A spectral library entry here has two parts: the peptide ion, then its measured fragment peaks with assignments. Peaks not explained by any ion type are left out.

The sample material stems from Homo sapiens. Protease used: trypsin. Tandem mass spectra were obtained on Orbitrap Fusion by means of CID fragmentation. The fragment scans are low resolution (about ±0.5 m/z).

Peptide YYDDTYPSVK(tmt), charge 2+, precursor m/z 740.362
376.2   20 y(1), 442.0   11 b(3), 557.0   13 b(4), 562.3   13 y(3), 640.2   12 b(5)-18, 658.2   20 b(5)
659.4   100 y(4), 660.4   17 y(4) iso1, 731.4   36 precursor-18^2, 803.2   30 b(6)-18, 821.3   45 b(6), 822.4   25 y(5)
923.5   11 y(6), 1086.4   10 b(9)-18, 1104.4   14 b(9), 1105.4   9 b(9) iso1
Chance of being right: 99%